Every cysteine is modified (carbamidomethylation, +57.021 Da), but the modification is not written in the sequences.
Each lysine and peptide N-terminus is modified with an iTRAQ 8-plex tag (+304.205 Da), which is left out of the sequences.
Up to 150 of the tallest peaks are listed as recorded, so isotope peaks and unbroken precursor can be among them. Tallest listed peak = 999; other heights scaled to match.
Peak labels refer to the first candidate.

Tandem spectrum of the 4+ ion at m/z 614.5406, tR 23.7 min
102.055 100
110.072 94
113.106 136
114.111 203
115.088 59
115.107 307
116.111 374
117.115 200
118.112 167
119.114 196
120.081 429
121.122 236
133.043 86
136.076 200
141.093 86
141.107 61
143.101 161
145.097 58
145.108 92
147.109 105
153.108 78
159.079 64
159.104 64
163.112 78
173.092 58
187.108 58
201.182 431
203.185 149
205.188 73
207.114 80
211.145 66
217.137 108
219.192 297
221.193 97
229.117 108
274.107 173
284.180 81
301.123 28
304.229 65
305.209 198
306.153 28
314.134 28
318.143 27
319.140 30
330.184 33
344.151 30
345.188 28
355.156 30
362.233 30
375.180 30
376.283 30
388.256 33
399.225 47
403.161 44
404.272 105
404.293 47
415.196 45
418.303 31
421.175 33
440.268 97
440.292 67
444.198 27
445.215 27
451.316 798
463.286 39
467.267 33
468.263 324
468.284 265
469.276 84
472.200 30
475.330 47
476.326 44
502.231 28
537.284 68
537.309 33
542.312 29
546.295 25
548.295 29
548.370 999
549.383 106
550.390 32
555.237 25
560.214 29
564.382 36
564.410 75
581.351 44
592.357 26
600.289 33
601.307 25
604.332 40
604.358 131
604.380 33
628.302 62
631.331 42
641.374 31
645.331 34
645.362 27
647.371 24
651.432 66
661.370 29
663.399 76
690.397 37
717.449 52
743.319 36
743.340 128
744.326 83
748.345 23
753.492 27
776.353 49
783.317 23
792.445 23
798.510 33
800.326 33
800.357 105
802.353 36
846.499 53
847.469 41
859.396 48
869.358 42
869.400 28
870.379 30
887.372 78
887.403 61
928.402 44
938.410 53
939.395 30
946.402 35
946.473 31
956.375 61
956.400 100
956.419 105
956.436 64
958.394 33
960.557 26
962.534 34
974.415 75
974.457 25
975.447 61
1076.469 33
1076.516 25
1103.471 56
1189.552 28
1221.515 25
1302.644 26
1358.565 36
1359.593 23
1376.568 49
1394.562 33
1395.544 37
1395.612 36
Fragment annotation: immonium E at 102.055, reporter at 113.106, reporter at 114.111, reporter at 115.107, reporter at 116.111, reporter at 117.115, reporter at 118.112, reporter at 119.114, reporter at 121.122, immonium C(cam) at 133.043, immonium Y at 136.076, intact tag at 305.209, int(VEAV) at 399.225, y1 at 451.316, b1 at 468.284, y2 at 548.370, b2 at 628.302, y3 at 663.399, b3 at 743.340, b4 at 800.357, b5-H2O at 869.358, b5 at 887.372, b6-H2O at 956.400, y6 at 962.534, b6 at 974.415, b7-H2O at 1103.471, b10-H2O at 1376.568, b10 at 1394.562
First choice: YCDGSSFTGDVEAVDPK
Conf.: high, 99%
Could also be: none found
Modified residues: only the fixed ones
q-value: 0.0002
Observed mass: 2454.133 Da

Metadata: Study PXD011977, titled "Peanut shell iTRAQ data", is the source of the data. Source species: Arachis hypogaea. The sample: run type: fraction series; material: shell; extract: high-pH reversed-phase peptide fraction; itraq channels: mixed treatment conditions. Protein cleavage by trypsin. Which instrument? TripleTOF 5600.